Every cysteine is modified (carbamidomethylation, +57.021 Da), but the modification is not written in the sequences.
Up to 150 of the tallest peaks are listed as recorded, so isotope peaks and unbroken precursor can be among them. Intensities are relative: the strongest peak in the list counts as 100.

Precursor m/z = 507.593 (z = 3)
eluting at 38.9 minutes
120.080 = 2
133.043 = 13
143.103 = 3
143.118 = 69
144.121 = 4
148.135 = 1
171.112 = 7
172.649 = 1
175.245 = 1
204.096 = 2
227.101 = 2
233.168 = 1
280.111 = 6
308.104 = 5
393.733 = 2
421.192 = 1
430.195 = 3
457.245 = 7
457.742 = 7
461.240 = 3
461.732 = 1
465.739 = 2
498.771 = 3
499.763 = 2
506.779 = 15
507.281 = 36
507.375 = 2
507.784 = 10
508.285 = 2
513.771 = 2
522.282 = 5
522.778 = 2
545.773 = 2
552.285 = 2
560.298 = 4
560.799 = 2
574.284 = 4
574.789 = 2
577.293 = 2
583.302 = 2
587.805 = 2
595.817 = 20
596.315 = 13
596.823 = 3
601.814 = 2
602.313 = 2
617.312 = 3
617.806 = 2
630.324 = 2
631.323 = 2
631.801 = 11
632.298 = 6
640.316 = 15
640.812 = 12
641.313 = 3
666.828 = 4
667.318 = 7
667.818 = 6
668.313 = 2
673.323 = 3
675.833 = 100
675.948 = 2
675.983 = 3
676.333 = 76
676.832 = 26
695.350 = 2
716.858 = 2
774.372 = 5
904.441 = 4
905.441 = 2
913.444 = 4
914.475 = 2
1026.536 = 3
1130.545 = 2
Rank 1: GICFIRTSRPENA
Match probability: 99%
Other contenders: n/a
Mods: only the fixed ones; Formula: C64H105N21O20S; Calculated monoisotopic mass: 1519.7565 Da; Explained intensity: 66%; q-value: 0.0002; Protein match: Transketolase (TKT, P29401); Position in protein: 466-478; Organism: Homo sapiens; Neutral mass: 1519.757 Da; Termini: one end was not made by the enzyme; Residues whose order the peaks leave open: G1-I2, S8-R9, P10-E11, N12-A13
Annotation:
120.080 immonium F
133.043 immonium C(cam)
143.118 a_2
144.121 a_2 13C
171.112 b_2
204.096 y_2
227.101 internal-PE
280.111 internal-CF-CO
308.104 internal-CF
421.192 internal-ICF
430.195 y_4
465.739 y_8++
513.771 y_9-NH3++
522.282 y_9++
577.293 internal-CFIR
595.817 y_10++
596.315 y_10++ 13C
666.828 y_11-H2O++
667.318 y_11-NH3++
667.818 y_11-NH3++ 13C
673.323 y_6
675.833 y_11++
676.333 y_11++ 13C
676.832 y_11++ 13C2
774.372 y_7
913.444 y_8-NH3
1026.536 y_9-NH3

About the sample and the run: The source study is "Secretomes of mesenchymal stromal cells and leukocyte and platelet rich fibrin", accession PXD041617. The sample originates from Homo sapiens. Recorded for this sample: material: L-PRF conditioned medium; extract: conditioned medium, 3 kDa ultrafiltration. Proteins were proteolysed with trypsin. Acquisition: HCD on LTQ Orbitrap Elite.